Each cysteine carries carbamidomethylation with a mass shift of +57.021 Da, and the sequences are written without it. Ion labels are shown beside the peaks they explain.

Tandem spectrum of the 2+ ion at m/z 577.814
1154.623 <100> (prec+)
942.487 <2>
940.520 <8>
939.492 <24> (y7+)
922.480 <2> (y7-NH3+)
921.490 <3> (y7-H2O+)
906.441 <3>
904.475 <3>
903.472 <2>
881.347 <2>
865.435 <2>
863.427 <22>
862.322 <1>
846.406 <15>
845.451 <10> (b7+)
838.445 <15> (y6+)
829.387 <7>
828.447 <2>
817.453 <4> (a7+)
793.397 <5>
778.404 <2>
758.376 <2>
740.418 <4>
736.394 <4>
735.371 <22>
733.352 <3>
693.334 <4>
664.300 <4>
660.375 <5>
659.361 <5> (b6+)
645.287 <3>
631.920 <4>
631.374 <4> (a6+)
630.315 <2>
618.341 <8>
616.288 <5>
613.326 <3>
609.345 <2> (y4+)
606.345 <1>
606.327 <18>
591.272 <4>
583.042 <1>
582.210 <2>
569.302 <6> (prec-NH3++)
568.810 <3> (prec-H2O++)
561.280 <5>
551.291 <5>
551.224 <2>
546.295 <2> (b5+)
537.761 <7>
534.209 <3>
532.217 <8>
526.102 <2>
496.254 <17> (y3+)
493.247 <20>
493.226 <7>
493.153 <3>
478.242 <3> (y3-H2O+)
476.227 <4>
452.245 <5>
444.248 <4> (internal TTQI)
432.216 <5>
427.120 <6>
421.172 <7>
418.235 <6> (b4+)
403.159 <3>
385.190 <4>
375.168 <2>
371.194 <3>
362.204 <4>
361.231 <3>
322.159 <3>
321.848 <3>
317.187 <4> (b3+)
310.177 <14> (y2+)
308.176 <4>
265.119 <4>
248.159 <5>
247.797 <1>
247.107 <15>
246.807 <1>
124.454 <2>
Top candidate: SKTTQIWYK
Confidence: 0.99
PTMs: none
Calculated monoisotopic mass: 1153.6132 Da
Share of listed intensity explained: 42%
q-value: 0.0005
Taxon: Chlamydomonas reinhardtii

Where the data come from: Source organism: Chlamydomonas reinhardtii. Sample conditions: material: purified mitochondria; extract: immunoprecipitation eluate. The peptides come from proteins digested with trypsin. Source instrument: Q Exactive.